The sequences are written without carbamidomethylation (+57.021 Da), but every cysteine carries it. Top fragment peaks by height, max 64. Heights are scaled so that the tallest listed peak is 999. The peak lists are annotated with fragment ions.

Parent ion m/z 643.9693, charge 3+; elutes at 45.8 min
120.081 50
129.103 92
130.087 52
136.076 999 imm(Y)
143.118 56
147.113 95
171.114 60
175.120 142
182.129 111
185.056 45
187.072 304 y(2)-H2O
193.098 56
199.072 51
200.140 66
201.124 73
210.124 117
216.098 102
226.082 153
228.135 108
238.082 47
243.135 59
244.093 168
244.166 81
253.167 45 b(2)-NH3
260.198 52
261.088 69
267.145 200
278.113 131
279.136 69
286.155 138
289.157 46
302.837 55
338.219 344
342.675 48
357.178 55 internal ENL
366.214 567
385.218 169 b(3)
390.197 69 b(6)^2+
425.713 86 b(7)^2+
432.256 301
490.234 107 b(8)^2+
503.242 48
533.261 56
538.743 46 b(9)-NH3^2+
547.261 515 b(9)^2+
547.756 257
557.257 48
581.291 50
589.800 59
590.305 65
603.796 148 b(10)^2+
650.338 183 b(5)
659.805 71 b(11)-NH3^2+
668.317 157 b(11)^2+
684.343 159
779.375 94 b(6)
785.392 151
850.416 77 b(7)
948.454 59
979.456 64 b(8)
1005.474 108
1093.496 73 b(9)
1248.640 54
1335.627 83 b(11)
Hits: {"IRDQHEAENLEIYNEG": "confident"}
Molecular formula: C81H124N24O31
Share of listed intensity explained: 40%
Organism: Proteus mirabilis

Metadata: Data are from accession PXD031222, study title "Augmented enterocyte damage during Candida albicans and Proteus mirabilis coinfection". The study covers Candida albicans and Proteus mirabilis HI4320. The sample: strain: HI4320; medium: KBM cell culture medium; treatment: none (unconditioned medium); time: 5 h. The digest was prepared with trypsin. The instrument was Q Exactive HF.